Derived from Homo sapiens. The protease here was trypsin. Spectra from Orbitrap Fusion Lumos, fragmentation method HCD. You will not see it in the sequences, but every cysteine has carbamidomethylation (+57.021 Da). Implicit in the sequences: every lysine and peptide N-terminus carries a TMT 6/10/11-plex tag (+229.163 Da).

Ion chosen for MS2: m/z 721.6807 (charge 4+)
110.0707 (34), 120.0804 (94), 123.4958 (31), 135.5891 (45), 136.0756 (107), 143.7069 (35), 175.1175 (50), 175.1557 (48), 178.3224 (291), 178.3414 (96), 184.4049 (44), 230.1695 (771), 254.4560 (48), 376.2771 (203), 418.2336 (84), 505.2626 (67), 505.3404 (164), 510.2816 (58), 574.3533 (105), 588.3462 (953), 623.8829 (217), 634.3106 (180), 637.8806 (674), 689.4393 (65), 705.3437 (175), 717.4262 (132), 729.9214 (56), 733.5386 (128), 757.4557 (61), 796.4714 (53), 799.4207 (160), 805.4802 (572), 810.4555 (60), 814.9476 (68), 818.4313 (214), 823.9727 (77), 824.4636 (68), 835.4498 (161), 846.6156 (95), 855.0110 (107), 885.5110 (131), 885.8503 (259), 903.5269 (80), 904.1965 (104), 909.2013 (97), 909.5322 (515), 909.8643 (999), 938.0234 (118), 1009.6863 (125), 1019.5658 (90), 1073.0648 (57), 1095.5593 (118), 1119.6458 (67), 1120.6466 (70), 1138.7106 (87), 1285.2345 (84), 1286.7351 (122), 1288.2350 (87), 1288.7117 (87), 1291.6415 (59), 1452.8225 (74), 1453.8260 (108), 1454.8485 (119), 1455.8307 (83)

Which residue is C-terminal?
K, lysine.

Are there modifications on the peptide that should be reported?
No.

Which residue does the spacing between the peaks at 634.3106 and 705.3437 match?
Spacing 71.0331 -> alanine (A), residue mass 71.0371.

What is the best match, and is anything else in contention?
{"GMSEALKVPSSTVEYLKK": "99%"}

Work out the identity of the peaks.
136.0756	Y immonium
230.1695	tag ion
376.2771	y(1)
418.2336	b(2)
505.2626	b(3)
505.3404	y(4)^2+
588.3462	b(7)^2+
634.3106	b(4)
637.8806	b(8)^2+
689.4393	y(12)^3+
705.3437	b(5)
717.4262	prec-NH3^4+
729.9214	b(10)^2+
733.5386	y(2)
796.4714	y(10)-H2O^2+
805.4802	y(10)^2+
814.9476	b(12)-H2O^2+
818.4313	b(6)
823.9727	b(12)^2+
846.6156	y(3)
855.0110	y(11)^2+
938.0234	b(14)^2+
1009.6863	y(4)
1019.5658	b(15)^2+
1138.7106	y(5)

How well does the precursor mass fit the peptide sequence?
Calc. m/z 721.6813, error -0.9 ppm.